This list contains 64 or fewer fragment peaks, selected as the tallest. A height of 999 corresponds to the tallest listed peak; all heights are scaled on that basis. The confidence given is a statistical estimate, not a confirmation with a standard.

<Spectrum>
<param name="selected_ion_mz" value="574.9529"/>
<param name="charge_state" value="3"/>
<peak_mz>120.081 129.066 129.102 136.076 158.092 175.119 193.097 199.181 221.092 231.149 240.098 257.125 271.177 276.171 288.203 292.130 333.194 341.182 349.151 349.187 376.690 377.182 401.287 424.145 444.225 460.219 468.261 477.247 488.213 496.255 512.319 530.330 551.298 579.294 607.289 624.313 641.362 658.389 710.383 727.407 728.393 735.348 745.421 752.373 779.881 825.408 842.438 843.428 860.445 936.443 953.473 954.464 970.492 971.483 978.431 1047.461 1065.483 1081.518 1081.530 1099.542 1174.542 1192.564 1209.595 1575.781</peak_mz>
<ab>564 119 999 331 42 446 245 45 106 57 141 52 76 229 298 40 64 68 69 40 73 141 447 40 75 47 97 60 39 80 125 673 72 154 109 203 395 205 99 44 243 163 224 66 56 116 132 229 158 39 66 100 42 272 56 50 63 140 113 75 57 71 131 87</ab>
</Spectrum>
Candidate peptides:
1. FKGYQQQ(-nh3)DSQELLR: fairly high
Molecular formula: C76H115N21O25
Calculated mass: 1721.8373 Da
Error: -0.2 ppm
Bond coverage: 13 of 13
Protein match: Ubiquitin carboxyl-terminal hydrolase 16 (USP16, Q9Y5T5)
Residues: 292-305
Taxon: Homo sapiens
Measured neutral mass: 1721.837 Da
Order not shown by the fragments: none
Assignments:
y4+	530.33
imm(F)	120.08
y3+	401.29
y1+	175.12
y5-NH3+	641.36
imm(Y)	136.08
y2+	288.20
y8+	971.48
int. GY-CO	193.10
y6-NH3+	728.39
b2+	276.17
y7-NH3+	843.43
y6+	745.42
y5+	658.39
b5+	624.31
b6-NH3+	735.35
y7+	860.45
int. QQ(-nh3)	240.10
y7-H2O+	842.44
y10-H2O+	1209.60
y4-H2O+	512.32
y9-H2O+	1081.53
b5-NH3+	607.29
int. GY	221.09
a4+	468.26
y13+	1575.78
b4+	496.26
y2-NH3+	271.18
y9+	1099.54
b6++	376.69
int. GYQ	349.15
b6+	752.37
y8-H2O+	953.47
b3+	333.19
int. KGYQ	477.25
y13-NH3++	779.88
b8+	978.43
int. QQ	257.13
b9-H2O+	1047.46
y6-H2O+	727.41
y1-NH3+	158.09
int. KGY	349.19
int. YQ	292.13

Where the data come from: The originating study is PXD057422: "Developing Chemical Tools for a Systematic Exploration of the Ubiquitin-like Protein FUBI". The origin of the sample is Homo sapiens. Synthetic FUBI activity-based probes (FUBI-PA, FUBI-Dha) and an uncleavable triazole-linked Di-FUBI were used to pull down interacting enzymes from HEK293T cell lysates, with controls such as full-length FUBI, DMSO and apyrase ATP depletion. Experimental condition: strain: HEK293T; material: cell lysate pulldown; extract: neutravidin affinity pulldown. Digestion was done with trypsin. Instrument: Orbitrap Exploris 480. Fragment peaks have been charge-reduced to 1+ wherever their charge could be determined.